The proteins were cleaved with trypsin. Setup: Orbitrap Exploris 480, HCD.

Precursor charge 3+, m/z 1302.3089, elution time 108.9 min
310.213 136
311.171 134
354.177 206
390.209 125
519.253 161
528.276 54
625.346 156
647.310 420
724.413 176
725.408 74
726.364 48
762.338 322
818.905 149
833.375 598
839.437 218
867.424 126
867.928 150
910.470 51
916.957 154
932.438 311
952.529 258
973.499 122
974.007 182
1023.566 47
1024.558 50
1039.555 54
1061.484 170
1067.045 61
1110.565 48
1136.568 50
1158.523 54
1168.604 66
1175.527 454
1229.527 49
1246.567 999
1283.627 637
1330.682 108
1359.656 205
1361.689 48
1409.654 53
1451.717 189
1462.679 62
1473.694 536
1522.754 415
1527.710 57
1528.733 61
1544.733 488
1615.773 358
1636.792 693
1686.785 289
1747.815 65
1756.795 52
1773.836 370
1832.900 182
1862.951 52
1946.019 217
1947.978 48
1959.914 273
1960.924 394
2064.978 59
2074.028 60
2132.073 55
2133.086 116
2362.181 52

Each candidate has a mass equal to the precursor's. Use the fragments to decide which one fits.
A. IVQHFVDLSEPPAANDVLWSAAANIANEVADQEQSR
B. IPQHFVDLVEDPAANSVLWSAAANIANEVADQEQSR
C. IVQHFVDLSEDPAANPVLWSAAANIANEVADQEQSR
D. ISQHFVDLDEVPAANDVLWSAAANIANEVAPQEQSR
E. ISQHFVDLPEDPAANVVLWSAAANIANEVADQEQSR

Answer C: IVQHFVDLSEDPAANPVLWSAAANIANEVADQEQSR. Totals of matched b and y ions: 28 for A, 22 for B, 34 for C, 9 for D and 22 for E.

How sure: confident, 99%
Labelled peaks: 390.209 (y(3)); 519.253 (y(4)); 647.310 (y(5)); 762.338 (y(6)); 833.375 (y(7)); 932.438 (y(8)); 1061.484 (y(9)); 1175.527 (y(10)); 1246.567 (y(11)); 1359.656 (y(12)); 1473.694 (y(13)); 1544.733 (y(14)); 1615.773 (y(15)); 1686.785 (y(16)); 1773.836 (y(17)); 1959.914 (y(18)); 625.346 (b(5)); 724.413 (b(6)); 839.437 (b(7)); 952.529 (b(8)); 1039.555 (b(9)); 1168.604 (b(10)); 1283.627 (b(11)); 1451.717 (b(13)); 726.364 (b(13)^2+); 1522.754 (b(14)); 1636.792 (b(15)); 818.905 (b(15)^2+); 867.424 (b(16)^2+); 1832.900 (b(17)); 916.957 (b(17)^2+); 1946.019 (b(18)); 973.499 (b(18)^2+); 2132.073 (b(19)); 1229.527 (y(11)-17); 1527.710 (y(14)-17); 1756.795 (y(17)-17); 1136.568 (b(21)-18^2+); 310.213 (int. PVL); 311.171 (int. NPV); 354.177 (int. PAAN); 867.928 (b(16)^2+ 13C); 974.007 (b(18)^2+ 13C); 1960.924 (y(18) 13C); 2133.086 (b(19) 13C)